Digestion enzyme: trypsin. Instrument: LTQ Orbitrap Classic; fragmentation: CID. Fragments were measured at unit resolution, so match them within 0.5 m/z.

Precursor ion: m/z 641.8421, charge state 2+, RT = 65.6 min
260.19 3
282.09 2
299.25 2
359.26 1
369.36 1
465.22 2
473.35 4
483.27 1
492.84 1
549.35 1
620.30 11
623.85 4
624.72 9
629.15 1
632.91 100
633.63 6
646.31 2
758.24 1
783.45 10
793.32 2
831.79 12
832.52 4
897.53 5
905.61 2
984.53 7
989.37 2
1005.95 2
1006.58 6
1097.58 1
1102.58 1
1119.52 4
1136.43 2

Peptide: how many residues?
It contains 11 residues.

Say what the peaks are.
m/z 260.19: y(2)
m/z 299.25: b(3)
m/z 359.26: y(3)
m/z 473.35: y(4)
m/z 483.27: b(5)-NH3
m/z 620.30: y(5)
m/z 632.91: p-H2O^2
m/z 646.31: b(6)-NH3
m/z 783.45: y(6)
m/z 793.32: b(7)-NH3
m/z 897.53: y(7)
m/z 984.53: y(8)
m/z 1006.58: b(9)-NH3
m/z 1119.52: b(10)-NH3

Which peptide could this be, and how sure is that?
QGLSNYFNVLK (99%)

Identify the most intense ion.
mz=632.91; ion=p-H2O^2; description=the whole peptide after loss of water

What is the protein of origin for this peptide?
Nucleosidase (GAN75_02695, A0A7J5K6C3), residues 175 to 185; it is shared, with other genes numbering 4.

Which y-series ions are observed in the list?
y2, y3, y4, y5, y6, y7 and y8.